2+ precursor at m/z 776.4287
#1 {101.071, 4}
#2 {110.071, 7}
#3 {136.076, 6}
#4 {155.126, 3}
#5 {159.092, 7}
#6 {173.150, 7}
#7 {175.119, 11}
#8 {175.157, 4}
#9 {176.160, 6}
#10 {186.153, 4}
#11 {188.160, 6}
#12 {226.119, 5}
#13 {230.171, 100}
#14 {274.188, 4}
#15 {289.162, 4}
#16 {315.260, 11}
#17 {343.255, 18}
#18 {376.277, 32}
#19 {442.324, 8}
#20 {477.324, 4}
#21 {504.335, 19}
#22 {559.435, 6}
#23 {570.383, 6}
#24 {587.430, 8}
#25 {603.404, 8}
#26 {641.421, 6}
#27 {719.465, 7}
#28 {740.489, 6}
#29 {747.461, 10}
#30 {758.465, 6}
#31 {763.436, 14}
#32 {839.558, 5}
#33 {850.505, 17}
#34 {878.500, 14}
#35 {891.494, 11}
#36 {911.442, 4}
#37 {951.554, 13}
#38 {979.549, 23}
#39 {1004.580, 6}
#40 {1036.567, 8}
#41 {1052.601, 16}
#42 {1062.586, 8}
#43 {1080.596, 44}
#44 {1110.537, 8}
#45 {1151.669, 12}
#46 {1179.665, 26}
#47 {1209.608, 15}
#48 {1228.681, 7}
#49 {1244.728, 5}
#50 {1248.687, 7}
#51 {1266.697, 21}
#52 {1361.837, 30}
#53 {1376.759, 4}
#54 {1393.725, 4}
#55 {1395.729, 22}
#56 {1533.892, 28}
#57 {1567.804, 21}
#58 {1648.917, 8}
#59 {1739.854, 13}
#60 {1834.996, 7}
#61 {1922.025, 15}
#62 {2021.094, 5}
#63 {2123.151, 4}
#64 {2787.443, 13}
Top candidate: [+229.1629]-IVQAVVYSC[+57.0215]GAR
Chance of being right: 0.90
Mods: a TMT 6/10/11-plex tag on the N-terminus and carbamidomethylation on C9
Molecular formula: C65[13C]4H115N18[15N]O19S
Monoisotopic mass: 1550.8442 Da
Error: -0.9 ppm
Bonds covered: 7 of 11
Source protein: Long-chain-fatty-acid--CoA ligase 5 (ACSL5, Q9ULC5)
Protein's organism: Homo sapiens
Observed mass: 1550.843 Da
Residues whose order the peaks leave open: Y7-A11
Peak assignments: y1 = 175.119, y8 = 911.442, y10 = 1110.537, y11 = 1209.608, b1 = 343.255, b2 = 442.324, b3 = 570.383, b4 = 641.421, b5 = 740.489, b6 = 839.558, a1 = 315.260, Imm-Q = 101.071, Imm-Y = 136.076, intact tag = 230.171

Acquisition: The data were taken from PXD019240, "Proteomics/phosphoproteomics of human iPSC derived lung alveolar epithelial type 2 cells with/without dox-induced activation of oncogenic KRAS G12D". Derived from Homo sapiens. The sample: strain: iPSC line with NKX2-1 GFP and SFTPC tdTomato reporters; material: iPSC-derived alveolar epithelial type 2 cells; genotype: doxycycline-inducible KRAS G12D in AAVS1; extract: whole proteome; tmt mix: doxycycline vs vehicle. Enzyme used for proteolysis: trypsin. The instrument in this experiment was Q Exactive HF-X. Processing: isotope clusters collapsed and converted to charge 1; other peaks left as measured.